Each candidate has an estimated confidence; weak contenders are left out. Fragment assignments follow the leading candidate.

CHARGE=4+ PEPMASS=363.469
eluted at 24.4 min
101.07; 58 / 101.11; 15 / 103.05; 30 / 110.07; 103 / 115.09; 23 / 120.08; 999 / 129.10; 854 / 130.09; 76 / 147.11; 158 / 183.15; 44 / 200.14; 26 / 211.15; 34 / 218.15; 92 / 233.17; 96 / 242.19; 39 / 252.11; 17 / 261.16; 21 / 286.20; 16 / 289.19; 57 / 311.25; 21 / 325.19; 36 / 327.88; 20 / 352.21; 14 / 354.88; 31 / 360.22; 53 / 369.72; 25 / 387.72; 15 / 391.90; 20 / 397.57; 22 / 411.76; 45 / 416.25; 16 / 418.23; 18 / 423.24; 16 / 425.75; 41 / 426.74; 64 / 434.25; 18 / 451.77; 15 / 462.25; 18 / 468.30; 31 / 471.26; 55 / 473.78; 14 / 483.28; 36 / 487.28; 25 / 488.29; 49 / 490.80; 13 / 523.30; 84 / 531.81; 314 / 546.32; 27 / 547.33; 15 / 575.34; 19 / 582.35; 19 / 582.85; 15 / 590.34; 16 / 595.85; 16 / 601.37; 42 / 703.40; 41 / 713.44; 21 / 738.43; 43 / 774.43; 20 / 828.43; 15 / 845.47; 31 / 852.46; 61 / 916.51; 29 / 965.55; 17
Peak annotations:
147.11  y1+
218.15  y2+
289.19  y3+
360.22  y4+
488.29  y5+
601.37  y6+
738.43  y7+
369.72  y7++
426.74  y8++
965.55  y9+
483.28  y9++
531.81  y10++
354.88  y10+++
595.85  y11++
397.57  y11+++
261.16  b2+
713.44  b6+
425.75  b7++
546.32  b9++
129.10  y1-H2O+
130.09  y1-NH3+
200.14  y2-H2O+
471.26  y5-NH3+
418.23  y8-NH3++
523.30  y10-NH3++
468.30  b4-H2O+
473.78  b8-NH3++
233.17  a2+
183.15  internal PL-CO
211.15  internal PL
242.19  internal LK
252.11  internal NH
325.19  internal PLN
462.25  internal PLNH
575.34  internal PLNHL
703.40  internal PLNHLQ
101.07  immonium Q
101.11  immonium K
110.07  immonium H
120.08  immonium F
Likeliest peptide: FLKPLNHLQAAAK, 0.99
Calculated monoisotopic mass: 1449.8456 Da | From protein: Peroxisomal membrane protein PMP27 (PEX11, Q12462) | Residues: 64-76 | Organism: Saccharomyces cerevisiae | Neutral mass: 1449.847 Da

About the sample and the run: Species sampled: Saccharomyces cerevisiae. The sample: material: mitochondria; method: Orbitrap Exploris 480, DDA positive mode. The proteins underwent trypsin digestion.